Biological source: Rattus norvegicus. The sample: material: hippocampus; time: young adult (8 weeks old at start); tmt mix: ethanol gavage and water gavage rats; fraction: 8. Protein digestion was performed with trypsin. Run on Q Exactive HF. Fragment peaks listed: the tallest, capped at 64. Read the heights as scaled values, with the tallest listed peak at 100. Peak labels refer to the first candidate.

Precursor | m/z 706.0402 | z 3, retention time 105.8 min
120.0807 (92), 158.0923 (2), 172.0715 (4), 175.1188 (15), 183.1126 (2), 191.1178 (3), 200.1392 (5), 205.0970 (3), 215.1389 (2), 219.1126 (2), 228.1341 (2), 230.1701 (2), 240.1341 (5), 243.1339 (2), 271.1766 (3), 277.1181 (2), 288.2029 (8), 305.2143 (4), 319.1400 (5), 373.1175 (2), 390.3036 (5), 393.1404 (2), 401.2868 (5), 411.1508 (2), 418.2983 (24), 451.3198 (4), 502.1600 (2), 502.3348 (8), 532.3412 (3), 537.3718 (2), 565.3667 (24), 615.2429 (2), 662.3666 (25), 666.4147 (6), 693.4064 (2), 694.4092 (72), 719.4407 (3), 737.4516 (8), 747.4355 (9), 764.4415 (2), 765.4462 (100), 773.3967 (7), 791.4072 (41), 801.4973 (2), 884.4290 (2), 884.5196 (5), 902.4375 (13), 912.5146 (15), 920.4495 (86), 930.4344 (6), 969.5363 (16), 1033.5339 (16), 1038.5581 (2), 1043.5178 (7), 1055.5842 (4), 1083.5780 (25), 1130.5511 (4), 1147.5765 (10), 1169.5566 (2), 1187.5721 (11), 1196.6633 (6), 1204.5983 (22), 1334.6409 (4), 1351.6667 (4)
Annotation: b4 (765.45), immonium F (120.08), y7 (920.45), b3 (694.41), y6 (791.41), b7 (1083.58), y5 (662.37), b1 (418.30), b2 (565.37), y10 (1204.60), y8 (1033.53), b6 (969.54), y1 (175.12), b5 (912.51), y7-H2O (902.44), y10-NH3 (1187.57), y9 (1147.58), b4-H2O (747.44), y4 (502.33), y2 (288.20), a4 (737.45), y6-H2O (773.40), b8 (1196.66), a3 (666.41), FGN internal (319.14), NI-CO internal (200.14), y3 (401.29), a5 (884.52), a1 (390.30), GN internal (172.07), a7 (1055.58), y9-NH3 (1130.55), y11 (1351.67), cleaved tag (305.21), y11-NH3 (1334.64), AF-CO internal (191.12), y2-NH3 (271.18), FG internal (205.10), TI internal (215.14), a2 (537.37), IE internal (243.13), FE internal (277.12), AF internal (219.11), NI internal (228.13), y1-NH3 (158.09)
Putative peptide: [TMTpro]-LFEAFGNIEEC[Carbamidomethyl]TILR [near certain, 99%]
Calculated mass: 2115.0995 Da
Share of listed intensity explained: 94%
Backbone bonds with an ion: 14 of 14
Precursor neutral mass: 2115.099 Da
Order not shown by the fragments: none